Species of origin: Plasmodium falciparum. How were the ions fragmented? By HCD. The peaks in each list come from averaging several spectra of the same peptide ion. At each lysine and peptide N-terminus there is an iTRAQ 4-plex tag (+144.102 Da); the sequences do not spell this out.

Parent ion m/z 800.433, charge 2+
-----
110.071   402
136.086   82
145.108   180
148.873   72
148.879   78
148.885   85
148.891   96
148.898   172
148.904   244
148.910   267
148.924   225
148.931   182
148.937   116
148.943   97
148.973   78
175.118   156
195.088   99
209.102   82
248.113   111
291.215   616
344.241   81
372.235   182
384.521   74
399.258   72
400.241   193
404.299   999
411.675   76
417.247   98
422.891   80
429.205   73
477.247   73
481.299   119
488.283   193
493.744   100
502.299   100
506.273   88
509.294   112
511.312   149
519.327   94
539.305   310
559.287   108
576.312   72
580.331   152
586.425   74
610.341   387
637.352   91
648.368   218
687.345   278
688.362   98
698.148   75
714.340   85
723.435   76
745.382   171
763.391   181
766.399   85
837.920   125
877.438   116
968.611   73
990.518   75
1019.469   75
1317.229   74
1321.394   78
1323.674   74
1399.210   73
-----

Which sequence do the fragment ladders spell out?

The precursor is at m/z 800.433, its charge is 2+, and its neutral mass is 1598.851 Da.

y-ion series, C-terminus onward, starting at 19.018 (water plus a proton):
y1 291.215: +272.197 = K(+144.10)
y2 404.299: +113.084 = L/I
y3 519.327: +115.028 = D
y4 648.368: +129.041 = E
y5 763.391: +115.023 = D
y6 877.438: +114.047 = N
y7 990.518: +113.080 = L/I
From the last y ion to the whole peptide (MH+): 609.34 = unidentified residues

We read the b series from the N-terminus, starting from a proton (1.007):
b ion 539.305: +538.298 = unidentified residues
b ion 610.341: +71.036 = A

From these steps alone: [gap 538.298]ALNDEDLK. L = Leu or Ile.

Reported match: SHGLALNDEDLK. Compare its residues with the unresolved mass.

[+144.1021]-SHGL weighs 538.299, for the gap of 538.298.
Calculated mass 1598.851 Da; observed 1598.851 Da.

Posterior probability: 99%
Assignments:
imm. H 110.071
cleaved tag 145.108
y1 291.215
y2 404.299
y3-NH3 502.299
a4 511.312
y3 519.327
b4 539.305
b5 610.341
y4 648.368
y5-H2O 745.382
y5 763.391
y6 877.438
y7 990.518